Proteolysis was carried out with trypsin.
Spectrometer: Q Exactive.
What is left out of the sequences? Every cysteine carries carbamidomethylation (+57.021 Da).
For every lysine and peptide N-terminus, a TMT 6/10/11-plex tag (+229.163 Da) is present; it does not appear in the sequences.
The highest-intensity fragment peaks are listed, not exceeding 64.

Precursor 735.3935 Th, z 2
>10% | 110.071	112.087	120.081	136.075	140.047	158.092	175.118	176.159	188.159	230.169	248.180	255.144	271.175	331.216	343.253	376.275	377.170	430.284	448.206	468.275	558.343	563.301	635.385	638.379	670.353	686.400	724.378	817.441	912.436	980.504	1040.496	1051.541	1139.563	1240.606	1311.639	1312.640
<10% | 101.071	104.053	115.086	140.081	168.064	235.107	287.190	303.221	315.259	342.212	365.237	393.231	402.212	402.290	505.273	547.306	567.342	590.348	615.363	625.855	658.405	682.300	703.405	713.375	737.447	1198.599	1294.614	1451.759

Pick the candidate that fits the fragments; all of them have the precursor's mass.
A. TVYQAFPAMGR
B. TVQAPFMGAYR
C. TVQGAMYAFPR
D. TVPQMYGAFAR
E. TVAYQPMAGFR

C, which is TVQGAMYAFPR. Per candidate, the matched b and y ions number 5 for A, 7 for B, 13 for C, 6 for D and 5 for E.

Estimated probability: 0.99
Identified fragments:
230.169,tag ion
136.075,immonium Y
175.118,y1
817.441,b6
255.144,y2-NH3
331.216,b1
120.081,immonium F
686.400,b5
1139.563,y10
1051.541,b8
448.206,y8-NH3^2
980.504,b7
1040.496,y9
912.436,y8
158.092,y1-NH3
430.284,b2
558.343,b3
112.087,immonium R-NH3
104.053,immonium M
303.221,a1
615.363,b4
402.290,a2
402.212,y3-NH3
101.071,immonium Q
658.405,a5
1198.599,b9
235.107,internal-YA